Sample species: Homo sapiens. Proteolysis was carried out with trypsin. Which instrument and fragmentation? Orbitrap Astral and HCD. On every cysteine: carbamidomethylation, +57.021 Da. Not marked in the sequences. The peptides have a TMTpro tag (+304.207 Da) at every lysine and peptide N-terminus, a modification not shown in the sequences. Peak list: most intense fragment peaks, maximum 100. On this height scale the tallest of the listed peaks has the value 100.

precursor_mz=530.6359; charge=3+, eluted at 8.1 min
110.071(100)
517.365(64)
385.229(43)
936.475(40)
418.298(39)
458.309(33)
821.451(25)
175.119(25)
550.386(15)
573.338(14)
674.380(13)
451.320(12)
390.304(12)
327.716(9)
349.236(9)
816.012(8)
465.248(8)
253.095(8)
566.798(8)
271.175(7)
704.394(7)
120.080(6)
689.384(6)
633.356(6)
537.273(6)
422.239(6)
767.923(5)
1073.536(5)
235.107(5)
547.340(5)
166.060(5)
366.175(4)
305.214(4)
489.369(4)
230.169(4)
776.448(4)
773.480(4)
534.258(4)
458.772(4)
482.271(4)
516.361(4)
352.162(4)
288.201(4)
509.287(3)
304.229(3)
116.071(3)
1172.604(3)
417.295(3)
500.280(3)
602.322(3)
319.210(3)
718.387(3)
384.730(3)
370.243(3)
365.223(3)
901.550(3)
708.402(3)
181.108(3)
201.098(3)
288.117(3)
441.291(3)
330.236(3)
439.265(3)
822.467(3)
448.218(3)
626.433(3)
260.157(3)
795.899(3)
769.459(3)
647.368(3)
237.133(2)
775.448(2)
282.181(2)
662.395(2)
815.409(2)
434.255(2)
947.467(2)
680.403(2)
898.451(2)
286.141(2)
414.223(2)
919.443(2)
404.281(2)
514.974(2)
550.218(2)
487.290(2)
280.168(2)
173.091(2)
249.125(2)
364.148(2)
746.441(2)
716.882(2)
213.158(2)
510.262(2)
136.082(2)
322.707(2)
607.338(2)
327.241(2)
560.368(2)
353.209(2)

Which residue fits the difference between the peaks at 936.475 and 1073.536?
Here the gap is 137.061, a match for histidine (H) with its residue mass of 137.059.

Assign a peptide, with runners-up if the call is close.
LVHDFTDAVIR
Confidence: 99%

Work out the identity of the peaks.
110.071 = imm(H); 120.080 = imm(F); 175.119 = y1; 213.158 = int. VI; 237.133 = int. VH; 249.125 = int. FT; 253.095 = int. HD; 271.175 = y2-17; 286.141 = int. DAV; 288.117 = int. TDA; 288.201 = y2; 305.214 = tag ion; 327.716 = b3^2+; 352.162 = int. VHD; 364.148 = int. DFT; 370.243 = y3-17; 385.229 = b4^2+; 390.304 = a1; 418.298 = b1; 458.309 = y4; 489.369 = a2; 500.280 = b6-18^2+; 509.287 = b6^2+; 517.365 = b2; 537.273 = y9^2+; 566.798 = b7^2+; 573.338 = y5; 602.322 = b8^2+; 626.433 = a3; 674.380 = y6; 708.402 = b10^2+; 769.459 = b4; 821.451 = y7; 919.443 = y8-17; 936.475 = y8; 1073.536 = y9; 1172.604 = y10

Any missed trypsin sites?
None.

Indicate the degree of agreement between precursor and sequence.
Calculated m/z 530.6372 implies an error of -2.5 ppm.

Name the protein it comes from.
Cytochrome P450 4F12 (CYP4F12, Q9HCS2), residues 262 to 272.